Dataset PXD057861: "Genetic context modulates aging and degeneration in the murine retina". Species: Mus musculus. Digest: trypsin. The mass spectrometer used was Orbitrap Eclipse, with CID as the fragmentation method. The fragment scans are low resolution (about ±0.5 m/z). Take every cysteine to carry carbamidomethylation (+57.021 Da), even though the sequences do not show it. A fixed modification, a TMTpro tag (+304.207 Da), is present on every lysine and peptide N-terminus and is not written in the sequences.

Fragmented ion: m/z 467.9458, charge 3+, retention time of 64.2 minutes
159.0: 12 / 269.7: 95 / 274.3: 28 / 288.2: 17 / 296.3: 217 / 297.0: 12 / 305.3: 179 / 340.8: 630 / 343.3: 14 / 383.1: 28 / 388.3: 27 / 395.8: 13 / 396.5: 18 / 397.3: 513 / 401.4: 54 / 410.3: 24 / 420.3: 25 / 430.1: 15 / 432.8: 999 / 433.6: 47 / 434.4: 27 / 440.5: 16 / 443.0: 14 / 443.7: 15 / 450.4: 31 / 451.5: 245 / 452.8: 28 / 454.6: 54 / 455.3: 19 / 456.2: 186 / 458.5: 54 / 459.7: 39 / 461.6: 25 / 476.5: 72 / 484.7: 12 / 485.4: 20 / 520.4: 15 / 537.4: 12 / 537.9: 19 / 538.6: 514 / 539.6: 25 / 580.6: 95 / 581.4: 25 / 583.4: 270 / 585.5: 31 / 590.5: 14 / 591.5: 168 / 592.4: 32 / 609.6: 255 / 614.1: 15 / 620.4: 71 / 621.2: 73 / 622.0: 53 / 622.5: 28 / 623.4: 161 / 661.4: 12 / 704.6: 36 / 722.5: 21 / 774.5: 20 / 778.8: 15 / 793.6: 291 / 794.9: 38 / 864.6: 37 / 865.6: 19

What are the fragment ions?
[(451.5, "y1"), (538.6, "y2"), (609.6, "y3"), (305.3, "y3^2+"), (420.3, "b1"), (583.4, "b2"), (340.8, "b3^2+"), (793.6, "b4"), (397.3, "b4^2+"), (864.6, "b5"), (432.8, "b5^2+"), (476.5, "b6^2+"), (591.5, "y3-H2O"), (401.4, "y5-H2O^2+"), (539.6, "y2 iso1"), (592.4, "y3-H2O iso1"), (865.6, "b5 iso1")]

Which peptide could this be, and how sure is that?
#1 DYPLASK (confidence 0.99)

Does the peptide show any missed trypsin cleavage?
Missed cleavages: none.